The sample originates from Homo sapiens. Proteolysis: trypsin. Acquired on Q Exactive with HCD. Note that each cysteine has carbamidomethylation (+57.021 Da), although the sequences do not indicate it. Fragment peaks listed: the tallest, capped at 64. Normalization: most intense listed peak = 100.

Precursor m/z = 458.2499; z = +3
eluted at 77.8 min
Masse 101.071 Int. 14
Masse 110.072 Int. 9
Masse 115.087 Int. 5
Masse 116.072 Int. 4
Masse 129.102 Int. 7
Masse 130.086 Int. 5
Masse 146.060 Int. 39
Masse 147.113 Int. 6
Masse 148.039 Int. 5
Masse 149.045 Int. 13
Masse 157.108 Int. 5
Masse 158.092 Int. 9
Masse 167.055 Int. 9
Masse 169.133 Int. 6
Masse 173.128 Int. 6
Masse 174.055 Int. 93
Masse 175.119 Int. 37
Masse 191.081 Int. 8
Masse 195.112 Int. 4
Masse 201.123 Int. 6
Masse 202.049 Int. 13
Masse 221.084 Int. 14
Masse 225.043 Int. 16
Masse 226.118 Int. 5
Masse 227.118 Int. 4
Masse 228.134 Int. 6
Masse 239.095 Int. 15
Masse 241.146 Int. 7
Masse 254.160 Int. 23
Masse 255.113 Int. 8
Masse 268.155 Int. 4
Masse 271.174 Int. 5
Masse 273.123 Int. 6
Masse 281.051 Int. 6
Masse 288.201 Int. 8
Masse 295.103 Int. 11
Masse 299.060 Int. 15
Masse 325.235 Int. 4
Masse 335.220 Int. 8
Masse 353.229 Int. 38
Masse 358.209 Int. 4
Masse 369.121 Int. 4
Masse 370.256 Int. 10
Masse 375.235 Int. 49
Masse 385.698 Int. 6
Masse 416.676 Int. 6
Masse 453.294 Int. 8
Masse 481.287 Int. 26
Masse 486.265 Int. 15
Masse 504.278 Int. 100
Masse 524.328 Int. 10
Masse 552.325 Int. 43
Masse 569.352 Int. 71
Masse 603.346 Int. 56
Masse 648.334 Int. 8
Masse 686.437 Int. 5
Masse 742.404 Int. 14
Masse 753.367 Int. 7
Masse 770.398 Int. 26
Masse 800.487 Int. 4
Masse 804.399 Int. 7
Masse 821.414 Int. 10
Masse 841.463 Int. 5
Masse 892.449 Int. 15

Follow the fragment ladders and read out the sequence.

The precursor has m/z 458.2499 and charge 3+, which gives a neutral mass of 1371.728 Da.

y series, reading in from the C-terminus, initial value water plus a proton (19.018):
y1 175.119: +156.101 = R
y2 288.201: +113.082 = L/I
y3 375.235: +87.034 = S
y4 504.278: +129.043 = E
y5 603.346: +99.068 = V
y(n) 821.414: +218.068 = a gap that may be A + M(+15.99), or M + S (this step gives no order)
y(n) 892.449: +71.035 = A
Difference between MH+ and the last y ion: 480.29 = a gap (residues unknown)

The b series goes from the N-terminus, and its starting value is a proton (1.007):
b2 254.160: +253.153 = a gap that may be P + R (this step gives no order)
b3 353.229: +99.069 = V
b4 481.287: +128.058 = Q
b5 552.325: +71.038 = A
b(n) 770.398: +218.073 = a gap that may be A + M(+15.99), or M + S (this step gives no order)

Partial sequence: {253.153}VQA{218.073}VESLR. Mass does not tell L from I, so L stands for either.

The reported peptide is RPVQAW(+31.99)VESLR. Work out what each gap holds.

The gap of 253.153 is RP, calculated 253.154.
The gap of 218.073 is W(+31.99), calculated 218.069.
The whole peptide comes to 1371.726 Da, against 1371.728 measured.

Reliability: 90%
Matched peaks:
m/z 175.119: y1
m/z 288.201: y2
m/z 375.235: y3
m/z 504.278: y4
m/z 603.346: y5
m/z 821.414: y6
m/z 892.449: y7
m/z 254.160: b2
m/z 353.229: b3
m/z 481.287: b4
m/z 241.146: b4²⁺
m/z 552.325: b5
m/z 770.398: b6
m/z 385.698: b6²⁺
m/z 157.108: y1-H2O
m/z 158.092: y1-NH3
m/z 271.174: y2-NH3
m/z 358.209: y3-NH3
m/z 486.265: y4-H2O
m/z 335.220: b3-H2O
m/z 268.155: b5-NH3²⁺
m/z 753.367: b6-NH3
m/z 325.235: a3
m/z 453.294: a4
m/z 524.328: a5
m/z 173.128: SL-CO internal
m/z 201.123: SL internal
m/z 228.134: VQ internal
m/z 101.071: Imm-Q